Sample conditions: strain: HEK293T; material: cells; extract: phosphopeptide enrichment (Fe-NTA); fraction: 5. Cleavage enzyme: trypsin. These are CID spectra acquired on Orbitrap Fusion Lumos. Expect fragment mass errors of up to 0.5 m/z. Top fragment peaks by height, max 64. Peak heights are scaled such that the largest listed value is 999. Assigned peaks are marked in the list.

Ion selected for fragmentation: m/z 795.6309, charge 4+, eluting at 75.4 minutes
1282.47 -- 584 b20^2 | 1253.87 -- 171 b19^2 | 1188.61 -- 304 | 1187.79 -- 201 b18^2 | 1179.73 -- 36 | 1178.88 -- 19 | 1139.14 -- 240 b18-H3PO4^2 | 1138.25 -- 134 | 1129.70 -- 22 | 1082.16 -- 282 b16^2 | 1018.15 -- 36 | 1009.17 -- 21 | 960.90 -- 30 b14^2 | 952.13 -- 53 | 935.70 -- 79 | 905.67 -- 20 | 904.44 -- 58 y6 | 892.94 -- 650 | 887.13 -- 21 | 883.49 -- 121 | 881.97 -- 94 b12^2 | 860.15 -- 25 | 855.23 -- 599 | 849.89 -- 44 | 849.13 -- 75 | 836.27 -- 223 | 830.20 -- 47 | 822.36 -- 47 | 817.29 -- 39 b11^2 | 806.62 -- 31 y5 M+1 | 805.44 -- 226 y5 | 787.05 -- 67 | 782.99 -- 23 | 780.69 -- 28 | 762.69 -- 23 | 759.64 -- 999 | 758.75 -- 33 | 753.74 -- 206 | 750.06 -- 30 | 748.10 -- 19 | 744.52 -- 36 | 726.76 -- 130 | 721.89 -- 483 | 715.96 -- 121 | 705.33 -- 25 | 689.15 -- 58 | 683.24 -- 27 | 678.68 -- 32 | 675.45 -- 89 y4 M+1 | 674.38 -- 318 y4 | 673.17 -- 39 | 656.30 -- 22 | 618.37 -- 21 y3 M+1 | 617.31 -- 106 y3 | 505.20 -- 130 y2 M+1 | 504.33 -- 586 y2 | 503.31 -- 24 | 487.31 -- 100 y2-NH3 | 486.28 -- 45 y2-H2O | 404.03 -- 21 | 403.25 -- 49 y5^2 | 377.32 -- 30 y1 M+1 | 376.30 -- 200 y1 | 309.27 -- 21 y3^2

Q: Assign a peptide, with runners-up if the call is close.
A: (+229.16)-LNES(+79.97)DEQHQENEGTNQLVMGIQK(+229.16)
Probability: 0.90
Other candidates: (+229.16)-LNESDEQHQENEGT(+79.97)NQLVMGIQK(+229.16) - 0.10

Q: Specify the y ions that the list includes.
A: y1, y2, y3, y4, y5 and y6.

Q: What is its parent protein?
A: Transcription initiation factor TFIID subunit 7 (TAF7, Q15545), residues 261 to 283.